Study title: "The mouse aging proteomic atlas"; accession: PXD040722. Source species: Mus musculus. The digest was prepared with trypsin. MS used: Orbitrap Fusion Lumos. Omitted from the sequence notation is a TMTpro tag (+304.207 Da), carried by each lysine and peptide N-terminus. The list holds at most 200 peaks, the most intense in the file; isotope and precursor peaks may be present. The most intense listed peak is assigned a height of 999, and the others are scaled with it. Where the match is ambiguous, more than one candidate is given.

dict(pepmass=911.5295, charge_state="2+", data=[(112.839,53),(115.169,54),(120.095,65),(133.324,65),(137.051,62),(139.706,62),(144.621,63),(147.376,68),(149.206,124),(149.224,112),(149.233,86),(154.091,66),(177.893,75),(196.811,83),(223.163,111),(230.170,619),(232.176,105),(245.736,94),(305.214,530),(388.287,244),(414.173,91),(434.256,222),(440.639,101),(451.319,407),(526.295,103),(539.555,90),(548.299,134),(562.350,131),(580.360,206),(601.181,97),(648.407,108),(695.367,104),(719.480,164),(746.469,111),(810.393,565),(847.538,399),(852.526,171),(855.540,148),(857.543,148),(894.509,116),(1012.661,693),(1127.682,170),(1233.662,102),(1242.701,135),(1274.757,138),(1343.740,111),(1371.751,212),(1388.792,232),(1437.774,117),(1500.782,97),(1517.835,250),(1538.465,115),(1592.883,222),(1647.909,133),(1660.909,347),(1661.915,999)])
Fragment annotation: y(1) +K = 451.319, y(2) +E = 580.360, y(3) +K = 1012.661, y(4) +D = 1127.682, y(5) +F = 1274.757, y(6) +N = 1388.792, b(1) +E = 434.256, b(2) +N = 548.299, b(3) +F = 695.367, b(4) +D = 810.393, b(5) +K = 1242.701, y(2)-H2O = 562.350, whole tag = 305.214
Call: ENFDKEK (prob. 99%)
Modified residues: only the fixed ones
Molecular formula: C63[13C]21H135N13[15N]6O24
Monoisotopic mass: 1821.0454 Da
Precursor error: -0.5 ppm
Share of listed intensity explained: 35%
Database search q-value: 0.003
Order not shown by the fragments: none